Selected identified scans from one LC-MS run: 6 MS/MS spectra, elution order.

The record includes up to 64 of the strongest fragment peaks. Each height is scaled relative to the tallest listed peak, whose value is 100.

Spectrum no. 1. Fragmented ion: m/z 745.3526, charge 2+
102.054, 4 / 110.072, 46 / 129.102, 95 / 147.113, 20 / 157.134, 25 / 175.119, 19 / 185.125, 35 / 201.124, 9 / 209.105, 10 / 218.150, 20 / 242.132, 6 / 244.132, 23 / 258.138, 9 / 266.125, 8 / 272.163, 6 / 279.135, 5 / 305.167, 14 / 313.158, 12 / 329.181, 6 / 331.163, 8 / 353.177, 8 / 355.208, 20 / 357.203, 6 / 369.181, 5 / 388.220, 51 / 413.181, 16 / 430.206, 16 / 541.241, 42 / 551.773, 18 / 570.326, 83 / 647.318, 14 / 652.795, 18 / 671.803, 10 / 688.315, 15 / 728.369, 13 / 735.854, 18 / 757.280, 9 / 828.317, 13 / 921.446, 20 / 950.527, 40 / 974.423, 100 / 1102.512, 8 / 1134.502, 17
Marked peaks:
  102.05 imm E
  110.07 imm H
  129.10 y1-H2O
  147.11 y1
  157.13 a2
  185.13 b2
  201.12 y2-NH3
  209.11 internal HA
  218.15 y2
  244.13 internal DK
  272.16 b3
  331.16 internal SDK
  355.21 y3
  369.18 b4-H2O
  413.18 b8-NH3(2+)
  647.32 y5
  652.80 y11(2+)
  671.80 b12(2+)
  688.32 y12(2+)
  735.85 p-H2O(2+)
  757.28 internal PDDYEH
  974.42 y8
  1102.51 y9
  1134.50 b10
Candidates, best first:
1) LASDKPDDYEHAK at M+1	99%
Calculated mass: 1487.6892 Da | Bonds covered: 9 of 12 | Measured neutral mass: 1488.691 Da (M+1 peak)

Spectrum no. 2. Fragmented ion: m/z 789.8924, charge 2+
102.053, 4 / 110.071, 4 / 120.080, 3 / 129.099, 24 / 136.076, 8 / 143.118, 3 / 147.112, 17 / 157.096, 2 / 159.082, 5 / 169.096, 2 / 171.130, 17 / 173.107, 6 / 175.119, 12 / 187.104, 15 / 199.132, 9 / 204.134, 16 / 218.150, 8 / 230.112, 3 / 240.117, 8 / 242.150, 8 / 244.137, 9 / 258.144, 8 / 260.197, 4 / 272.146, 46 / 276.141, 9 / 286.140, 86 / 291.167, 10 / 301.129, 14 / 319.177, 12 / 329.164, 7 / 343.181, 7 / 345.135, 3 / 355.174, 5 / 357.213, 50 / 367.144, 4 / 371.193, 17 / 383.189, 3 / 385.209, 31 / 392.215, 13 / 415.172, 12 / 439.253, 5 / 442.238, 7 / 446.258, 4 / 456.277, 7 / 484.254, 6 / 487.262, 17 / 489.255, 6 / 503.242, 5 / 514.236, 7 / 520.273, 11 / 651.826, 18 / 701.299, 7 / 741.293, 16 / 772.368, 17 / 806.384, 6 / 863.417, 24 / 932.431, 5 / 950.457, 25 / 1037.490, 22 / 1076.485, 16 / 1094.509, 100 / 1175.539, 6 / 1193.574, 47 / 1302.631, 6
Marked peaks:
  143.12 a2
  147.11 y1
  157.10 internal VG
  204.13 y2
  230.11 internal TQ
  258.14 a3
  286.14 b3
  291.17 y3
  357.21 a4
  371.19 internal GDVV
  385.21 b4
  392.22 y4
  503.24 y5-NH3
  520.27 y5
  863.42 y9
  950.46 y10
  1037.49 y11
  1076.49 y12-H2O
  1094.51 y12
  1193.57 y13
Candidates, best first:
1) IGDVVGSSGGTQQTSGK at M+1	99%
Calculated mass: 1576.7693 Da | Bonds covered: 11 of 16 | Measured neutral mass: 1577.770 Da (M+1 peak)

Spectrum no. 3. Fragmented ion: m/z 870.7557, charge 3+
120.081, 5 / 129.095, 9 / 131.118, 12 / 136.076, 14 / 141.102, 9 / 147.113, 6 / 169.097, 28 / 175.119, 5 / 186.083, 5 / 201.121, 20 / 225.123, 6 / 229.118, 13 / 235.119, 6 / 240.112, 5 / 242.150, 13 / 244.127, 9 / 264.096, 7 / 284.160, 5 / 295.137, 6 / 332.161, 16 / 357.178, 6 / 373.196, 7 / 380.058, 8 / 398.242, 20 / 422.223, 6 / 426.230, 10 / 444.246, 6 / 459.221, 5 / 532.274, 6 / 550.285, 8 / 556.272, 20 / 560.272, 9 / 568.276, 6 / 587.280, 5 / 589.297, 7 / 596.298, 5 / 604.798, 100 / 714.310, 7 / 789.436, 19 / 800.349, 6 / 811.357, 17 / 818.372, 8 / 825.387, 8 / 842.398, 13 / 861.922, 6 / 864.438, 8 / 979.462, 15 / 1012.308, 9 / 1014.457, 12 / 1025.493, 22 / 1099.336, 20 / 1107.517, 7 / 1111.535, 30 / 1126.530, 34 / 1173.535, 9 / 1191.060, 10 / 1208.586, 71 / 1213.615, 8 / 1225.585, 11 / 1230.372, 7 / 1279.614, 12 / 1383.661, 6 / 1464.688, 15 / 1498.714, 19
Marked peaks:
  136.08 imm Y
  141.10 internal PA-CO
  147.11 y1
  169.10 internal PA
  201.12 a2
  229.12 b2
  235.12 internal HP
  284.16 y3-NH3
  332.16 internal PAY
  398.24 y4
  532.27 a5
  556.27 y10(2+)
  560.27 b5
  604.80 y11(2+)
  1025.49 y20(2+)
  1111.54 y10
  1191.06 y23(2+)
  1208.59 y11
  1279.61 y12
  1383.66 b14-H2O
  1498.71 b15
Candidates, best first:
1) VEPAYPSSNTVGQAPPGMYQHPGPK at M+1	90%
Calculated mass: 2608.2380 Da | Bonds covered: 7 of 24 | Measured neutral mass: 2609.245 Da (M+1 peak)

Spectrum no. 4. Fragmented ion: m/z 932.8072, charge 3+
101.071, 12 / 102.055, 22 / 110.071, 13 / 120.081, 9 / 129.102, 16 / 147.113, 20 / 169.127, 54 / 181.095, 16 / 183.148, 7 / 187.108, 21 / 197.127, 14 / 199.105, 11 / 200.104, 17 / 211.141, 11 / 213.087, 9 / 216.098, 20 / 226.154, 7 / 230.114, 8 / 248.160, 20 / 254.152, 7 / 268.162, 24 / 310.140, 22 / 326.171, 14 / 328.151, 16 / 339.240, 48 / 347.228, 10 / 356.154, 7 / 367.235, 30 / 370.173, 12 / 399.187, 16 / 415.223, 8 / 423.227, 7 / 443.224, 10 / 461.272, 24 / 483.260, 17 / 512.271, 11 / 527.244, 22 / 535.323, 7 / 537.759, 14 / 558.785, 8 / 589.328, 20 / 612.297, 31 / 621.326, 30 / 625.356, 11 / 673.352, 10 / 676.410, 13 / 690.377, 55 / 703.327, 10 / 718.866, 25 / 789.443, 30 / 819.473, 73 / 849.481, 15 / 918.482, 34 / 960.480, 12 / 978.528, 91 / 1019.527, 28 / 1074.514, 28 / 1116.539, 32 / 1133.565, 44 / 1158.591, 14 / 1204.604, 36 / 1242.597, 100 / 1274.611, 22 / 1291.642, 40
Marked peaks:
  101.07 imm Q
  102.06 imm E
  129.10 y1-H2O
  147.11 y1
  181.10 internal PT-H2O
  197.13 internal PV
  199.11 internal PT
  200.10 internal AQ
  216.10 internal QS
  230.11 internal TQ
  248.16 y2
  268.16 b3
  310.14 internal EPT-H2O
  328.15 internal EPT
  339.24 a4
  347.23 y3
  367.24 b4
  370.17 internal PASN
  399.19 internal PTEA
  443.22 internal VTQN
  461.27 y4
  527.24 internal PTEAQ
  535.32 b6
  558.79 y10-NH3(2+)
  589.33 y5
  612.30 internal PASNIE
  673.35 y6-NH3
  690.38 y6
  789.44 y7
  849.48 b9
  918.48 y8
  978.53 b10
  1019.53 y9
  1116.54 y10-NH3
  1133.57 y10
  1204.60 y11
  1274.61 y12-NH3
  1291.64 y12
Candidates, best first:
1) LGPVPASNIEPTEAQSANTEVTQNVTK at M+1	98%
Calculated mass: 2794.3985 Da | Bonds covered: 17 of 26 | Measured neutral mass: 2795.400 Da (M+1 peak)

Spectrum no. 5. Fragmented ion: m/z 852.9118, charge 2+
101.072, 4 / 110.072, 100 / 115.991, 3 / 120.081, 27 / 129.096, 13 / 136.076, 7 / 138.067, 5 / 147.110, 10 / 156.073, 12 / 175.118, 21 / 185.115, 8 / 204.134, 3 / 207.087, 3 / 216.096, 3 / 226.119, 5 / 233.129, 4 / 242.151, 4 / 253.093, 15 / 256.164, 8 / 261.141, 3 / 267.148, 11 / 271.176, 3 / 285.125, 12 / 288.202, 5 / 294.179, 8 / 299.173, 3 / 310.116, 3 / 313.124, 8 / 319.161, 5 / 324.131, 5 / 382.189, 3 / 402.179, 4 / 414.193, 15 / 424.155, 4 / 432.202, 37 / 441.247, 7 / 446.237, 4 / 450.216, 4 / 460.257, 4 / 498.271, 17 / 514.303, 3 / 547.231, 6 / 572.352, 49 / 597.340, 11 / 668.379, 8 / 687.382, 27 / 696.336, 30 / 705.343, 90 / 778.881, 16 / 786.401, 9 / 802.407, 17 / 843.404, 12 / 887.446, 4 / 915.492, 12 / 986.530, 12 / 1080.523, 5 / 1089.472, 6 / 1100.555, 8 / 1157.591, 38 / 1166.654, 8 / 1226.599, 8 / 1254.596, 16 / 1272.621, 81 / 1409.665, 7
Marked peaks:
  101.07 imm Q
  110.07 imm H
  120.08 imm F
  175.12 y1
  242.15 internal QI
  253.09 internal HN[Deamidated]
  267.15 a2
  271.18 y2-NH3
  288.20 y2
  299.17 internal NAI
  310.12 internal HN[Deamidated]G
  414.19 b3-H2O
  424.16 internal HN[Deamidated]GN
  432.20 b3
  547.23 b4
  572.35 y5
  687.38 y6
  696.34 y13-H2O(2+)
  705.34 y13(2+)
  778.88 y14(2+)
  802.41 y7
  843.40 p-H2O(2+)
  915.49 y8
  986.53 y9
  1157.59 y11
  1254.60 y12-H2O
  1272.62 y12
  1409.67 y13
Candidates, best first:
1) FFHN[Deamidated]GNAIDDGVQIR at M+1	90%
Calculated mass: 1702.8063 Da | Bonds covered: 11 of 14 | Measured neutral mass: 1703.809 Da (M+1 peak)

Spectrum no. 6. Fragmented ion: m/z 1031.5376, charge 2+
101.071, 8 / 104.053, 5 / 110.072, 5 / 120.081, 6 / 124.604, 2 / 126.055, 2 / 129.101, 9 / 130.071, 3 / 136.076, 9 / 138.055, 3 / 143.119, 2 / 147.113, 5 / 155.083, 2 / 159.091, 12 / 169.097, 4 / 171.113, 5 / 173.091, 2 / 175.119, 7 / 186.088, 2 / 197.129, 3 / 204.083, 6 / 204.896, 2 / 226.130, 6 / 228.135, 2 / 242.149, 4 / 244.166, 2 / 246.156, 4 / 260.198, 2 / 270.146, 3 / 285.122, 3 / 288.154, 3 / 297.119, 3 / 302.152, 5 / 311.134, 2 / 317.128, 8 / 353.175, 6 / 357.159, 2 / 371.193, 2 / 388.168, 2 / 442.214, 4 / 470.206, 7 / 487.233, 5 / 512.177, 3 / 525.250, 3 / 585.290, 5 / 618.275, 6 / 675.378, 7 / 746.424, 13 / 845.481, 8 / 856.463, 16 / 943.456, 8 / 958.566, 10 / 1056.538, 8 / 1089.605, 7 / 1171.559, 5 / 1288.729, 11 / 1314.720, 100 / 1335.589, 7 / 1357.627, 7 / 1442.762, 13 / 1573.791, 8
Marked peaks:
  101.07 imm Q
  104.05 imm M
  143.12 a2
  155.08 internal AT-H2O
  171.11 b2
  173.09 internal AT
  175.12 y1
  186.09 internal AN
  228.14 internal VAG
  246.16 y2
  302.15 b3
  317.13 internal MAN
  357.16 internal MQP
  470.21 b5-NH3
  487.23 b5
  618.28 b6
  675.38 y7
  746.42 y8
  845.48 y9
  958.57 y10
  1089.61 y11
  1314.72 y13
  1442.76 y14
Candidates, best first:
1) VAMANMQPQMLVAGATSIAR at M+2	90%
Calculated mass: 2059.0377 Da | Bonds covered: 12 of 19 | Measured neutral mass: 2061.061 Da (M+2 peak)

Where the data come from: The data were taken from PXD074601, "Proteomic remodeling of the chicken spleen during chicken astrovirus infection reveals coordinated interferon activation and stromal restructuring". Derived from Gallus gallus. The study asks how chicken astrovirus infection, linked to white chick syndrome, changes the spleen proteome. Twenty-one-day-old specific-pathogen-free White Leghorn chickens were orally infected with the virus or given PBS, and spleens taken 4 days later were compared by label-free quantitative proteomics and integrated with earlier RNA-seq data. Conditions of this sample: strain: specific-pathogen-free White Leghorn; material: spleen; time: 4 days post-infection. Digested with trypsin. Mass spectrometer: Q Exactive.